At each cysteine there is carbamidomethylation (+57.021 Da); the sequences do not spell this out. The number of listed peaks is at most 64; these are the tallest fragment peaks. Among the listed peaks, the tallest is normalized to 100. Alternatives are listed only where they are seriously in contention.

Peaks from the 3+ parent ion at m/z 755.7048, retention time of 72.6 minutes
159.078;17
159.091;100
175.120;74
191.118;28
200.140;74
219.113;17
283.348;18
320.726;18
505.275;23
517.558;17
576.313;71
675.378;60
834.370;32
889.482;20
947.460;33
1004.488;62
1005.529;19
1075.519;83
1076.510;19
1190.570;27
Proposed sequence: NIGRDYDLQWDDVVAQTTR
Match confidence: 99%
Elemental formula: C97H149N29O34
Monoisotopic mass: 2264.0822 Da
Share of listed intensity explained: 81%
Precursor neutral mass: 2264.093 Da
Residues the ladder does not order: N1-D7, D12-V13, Q16-T18
Fragment assignments:
159.078;17 ?
159.091;100 imm. W
175.120;74 y1
191.118;28 ?
200.140;74 a2
219.113;17 ?
283.348;18 ?
320.726;18 ?
505.275;23 y4
517.558;17 ?
576.313;71 y5
675.378;60 y6
834.370;32 b7
889.482;20 y8
947.460;33 b8
1004.488;62 y9
1005.529;19 ?
1075.519;83 b9
1076.510;19 ?
1190.570;27 y10

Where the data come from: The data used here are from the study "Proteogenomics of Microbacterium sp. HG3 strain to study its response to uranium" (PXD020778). The sample was sourced from Microbacterium sp. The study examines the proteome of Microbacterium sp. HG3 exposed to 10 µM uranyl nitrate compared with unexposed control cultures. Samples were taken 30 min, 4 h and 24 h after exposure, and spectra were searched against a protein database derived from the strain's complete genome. Sample conditions: strain: HG3. Peptides were produced with trypsin as the protease. The instrument used was Q Exactive HF.